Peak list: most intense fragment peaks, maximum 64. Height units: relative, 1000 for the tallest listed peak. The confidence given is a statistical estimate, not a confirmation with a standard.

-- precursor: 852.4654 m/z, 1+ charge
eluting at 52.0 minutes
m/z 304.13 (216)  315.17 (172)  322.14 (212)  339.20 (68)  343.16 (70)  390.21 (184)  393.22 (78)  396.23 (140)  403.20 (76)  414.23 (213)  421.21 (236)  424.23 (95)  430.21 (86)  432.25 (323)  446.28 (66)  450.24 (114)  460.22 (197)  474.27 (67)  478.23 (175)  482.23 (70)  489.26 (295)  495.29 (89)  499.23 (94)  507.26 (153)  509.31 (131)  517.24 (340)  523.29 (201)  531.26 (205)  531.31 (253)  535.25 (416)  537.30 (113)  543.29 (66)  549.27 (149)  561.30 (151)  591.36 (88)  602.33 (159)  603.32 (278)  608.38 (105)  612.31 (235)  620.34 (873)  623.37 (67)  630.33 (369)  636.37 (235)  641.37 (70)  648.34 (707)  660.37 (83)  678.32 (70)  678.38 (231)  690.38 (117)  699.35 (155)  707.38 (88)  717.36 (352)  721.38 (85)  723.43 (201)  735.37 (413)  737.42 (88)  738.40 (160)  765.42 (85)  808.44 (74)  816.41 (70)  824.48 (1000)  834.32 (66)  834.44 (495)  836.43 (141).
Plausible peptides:
1. SSFVGGLSV | 0.90
Formula: C38H61N9O13
Calculated mass: 851.4389 Da
Error: +22.6 ppm
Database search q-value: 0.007
Species: Homo sapiens
Order taken from the database: none
Fragment annotation:
y(5)+ 432.25
y(6)+ 531.31
y(7)+ 678.38
y(8)+ 765.42
b(3)+ 322.14
b(4)+ 421.21
b(5)+ 478.23
b(6)+ 535.25
b(7)+ 648.34
b(8)+ 735.37
y(5)-H2O+ 414.23
b(4)-H2O+ 403.20
b(5)-H2O+ 460.22
b(6)-H2O+ 517.24
b(7)-H2O+ 630.33
b(8)-H2O+ 717.36
a(4)+ 393.22
a(5)+ 450.24
a(6)+ 507.26
a(7)+ 620.34
a(8)+ 707.38
parent-H2O+ 834.44
GGLS internal 315.17

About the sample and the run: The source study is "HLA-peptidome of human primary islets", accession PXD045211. Sample source (organism): Homo sapiens. No enzymatic digestion preceded the measurement of these peptides. Spectra from timsTOF SCP.